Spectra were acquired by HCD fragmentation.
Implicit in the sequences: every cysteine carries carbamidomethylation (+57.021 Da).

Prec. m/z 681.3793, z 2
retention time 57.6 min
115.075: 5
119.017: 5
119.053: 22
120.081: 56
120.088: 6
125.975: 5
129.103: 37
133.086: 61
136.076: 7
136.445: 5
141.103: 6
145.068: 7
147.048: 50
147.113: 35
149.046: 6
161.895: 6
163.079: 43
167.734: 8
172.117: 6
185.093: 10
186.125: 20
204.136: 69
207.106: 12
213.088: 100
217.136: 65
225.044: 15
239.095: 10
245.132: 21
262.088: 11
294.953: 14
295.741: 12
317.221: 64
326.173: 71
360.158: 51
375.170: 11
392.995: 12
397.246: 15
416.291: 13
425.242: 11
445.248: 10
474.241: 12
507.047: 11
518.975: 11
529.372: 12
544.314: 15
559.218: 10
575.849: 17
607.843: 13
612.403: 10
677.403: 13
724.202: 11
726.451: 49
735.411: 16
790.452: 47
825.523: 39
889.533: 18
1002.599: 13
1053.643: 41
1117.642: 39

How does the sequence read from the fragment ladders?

The neutral mass of the precursor (m/z 681.3793, 2+) is 1360.744 Da.

The y ladder begins at 19.018 (water plus a proton) and is read from the C-terminus:
y1 147.113: +128.095 = K
y2 204.136: +57.023 = G
y3 317.221: +113.085 = L/I
y4 416.291: +99.070 = V
y5 529.372: +113.081 = L/I
y7 790.452: +261.080 = a gap consistent with C(+57.02) + T, or M(+15.99) + N
y8 889.533: +99.081 = V
y9 1002.599: +113.066 = L/I
y10 1117.642: +115.043 = D
MH+ minus the last y ion: 244.11 = a gap consistent with F + P, or L/I + M

The b series is read from the N-terminus and starts from a proton (1.007):
b2 245.132: +244.125 = a gap consistent with F + P, or L/I + M
b3 360.158: +115.026 = D

Reading, N- to C-terminus: [244.125 Da]DLV[261.080 Da]LVLGK (unresolved stretches are given as masses). Read L as L or I.

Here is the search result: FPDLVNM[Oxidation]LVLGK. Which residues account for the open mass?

244.125 = FP (calculated 244.121)
261.080 = NM[Oxidation] (calculated 261.078)
The peptide's calculated mass is 1360.742 Da.

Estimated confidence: 99%
Peak annotations:
147.11,y1
204.14,y2
317.22,y3
416.29,y4
529.37,y5
790.45,y7
889.53,y8
1002.60,y9
1117.64,y10
607.84,y11++
245.13,b2
360.16,b3
129.10,y1-H2O
186.13,y2-H2O
726.45,y7-CH4SO
825.52,y8-CH4SO
1053.64,y10-CH4SO
575.85,y11-CH4SO++
217.14,a2
326.17,int(PDL)
375.17,int(NM[Oxidation]L)
425.24,int(PDLV)
474.24,int(LVNM[Oxidation])
120.08,imm F